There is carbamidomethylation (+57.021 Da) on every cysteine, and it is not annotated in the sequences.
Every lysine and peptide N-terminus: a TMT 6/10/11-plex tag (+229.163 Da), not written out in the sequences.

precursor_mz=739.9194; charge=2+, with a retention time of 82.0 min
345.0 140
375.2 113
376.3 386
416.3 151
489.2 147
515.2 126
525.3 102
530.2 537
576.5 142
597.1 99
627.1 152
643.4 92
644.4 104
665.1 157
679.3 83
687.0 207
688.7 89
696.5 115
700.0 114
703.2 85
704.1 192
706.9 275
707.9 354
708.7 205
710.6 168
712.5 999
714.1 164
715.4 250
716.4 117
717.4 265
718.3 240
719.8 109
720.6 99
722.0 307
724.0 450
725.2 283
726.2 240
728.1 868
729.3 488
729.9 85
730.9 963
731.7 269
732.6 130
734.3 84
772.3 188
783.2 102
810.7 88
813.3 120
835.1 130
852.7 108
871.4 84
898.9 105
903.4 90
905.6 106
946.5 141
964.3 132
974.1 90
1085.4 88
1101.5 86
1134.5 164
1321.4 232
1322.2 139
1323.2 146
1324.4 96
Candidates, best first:
#1 DAVEQMSLK - 99%
Mods: only the fixed ones; Chemical formula: C58[13C]8H113N13[15N]2O20S; Theoretical neutral mass: 1477.8216 Da; Mass error: +1.8 ppm; Bonds covered: 8 of 8; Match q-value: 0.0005; Residues the ladder does not order: none
What each peak is: p-H2O++ (730.9); y1+ (376.3); b5+ (772.3); y8+ (1134.5); b2+ (416.3); y2+ (489.2); y3+ (576.5); b1+ (345.0); y6+ (964.3); b3+ (515.2); b4+ (644.4); b6+ (903.4); b8-H2O+ (1085.4)

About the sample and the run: Species in the dataset: Homo sapiens and Mus musculus. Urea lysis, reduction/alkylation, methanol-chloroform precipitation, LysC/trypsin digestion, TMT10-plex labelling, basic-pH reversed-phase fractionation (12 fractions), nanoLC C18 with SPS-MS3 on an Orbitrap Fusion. Sample details: material: hippocampus; tmt channels: Ubqln2 knockout and wild type littermates mixed; method: TMT10-plex SPS-MS3, Orbitrap Fusion; fraction: 4. Proteolysis: trypsin. Spectra were acquired by CID fragmentation. Fragment masses are of low resolution, good to about 0.5 m/z.